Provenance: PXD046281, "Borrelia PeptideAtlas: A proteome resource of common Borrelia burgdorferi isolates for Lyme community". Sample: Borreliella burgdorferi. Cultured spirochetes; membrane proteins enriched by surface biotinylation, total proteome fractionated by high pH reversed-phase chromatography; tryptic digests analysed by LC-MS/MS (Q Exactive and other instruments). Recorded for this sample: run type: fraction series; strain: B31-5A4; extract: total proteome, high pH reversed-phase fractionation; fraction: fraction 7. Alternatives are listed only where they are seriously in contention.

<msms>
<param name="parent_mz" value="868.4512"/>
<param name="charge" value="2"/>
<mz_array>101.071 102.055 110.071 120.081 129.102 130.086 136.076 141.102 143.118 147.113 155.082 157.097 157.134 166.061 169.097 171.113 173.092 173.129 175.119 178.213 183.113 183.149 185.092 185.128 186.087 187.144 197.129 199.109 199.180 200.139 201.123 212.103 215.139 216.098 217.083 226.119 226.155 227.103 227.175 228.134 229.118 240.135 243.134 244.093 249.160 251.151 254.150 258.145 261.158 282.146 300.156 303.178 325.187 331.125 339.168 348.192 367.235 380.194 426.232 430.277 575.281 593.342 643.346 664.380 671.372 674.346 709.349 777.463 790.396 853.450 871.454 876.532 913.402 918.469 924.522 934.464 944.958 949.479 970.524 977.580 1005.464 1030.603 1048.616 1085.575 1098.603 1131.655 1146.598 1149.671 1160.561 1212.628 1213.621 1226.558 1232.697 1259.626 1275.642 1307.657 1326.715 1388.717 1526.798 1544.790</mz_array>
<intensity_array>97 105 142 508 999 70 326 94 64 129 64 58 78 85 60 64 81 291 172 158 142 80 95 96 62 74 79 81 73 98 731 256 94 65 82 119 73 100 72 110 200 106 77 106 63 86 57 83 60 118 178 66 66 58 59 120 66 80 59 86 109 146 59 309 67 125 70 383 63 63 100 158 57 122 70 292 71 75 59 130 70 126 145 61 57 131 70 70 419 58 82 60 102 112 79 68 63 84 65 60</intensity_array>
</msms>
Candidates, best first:
#1 SLFIEN(deam)IMIVGQDQK: 99%
Formula: C77H126N18O25S
Precursor neutral mass: 1734.888 Da
Order not fixed by the main ion series: S1-L2, N6-I7, G11-Q14
Fragment ions:
101.07	Q immonium
102.06	E immonium
120.08	F immonium
129.10	y1-H2O
130.09	y1-NH3
147.11	y1
173.13	a2
183.11	b2-H2O
201.12	b2
258.15	y2-NH3
348.19	b3
575.28	y5
674.35	y6
918.47	y8
949.48	b8
1146.60	y10
1275.64	y11
1388.72	y12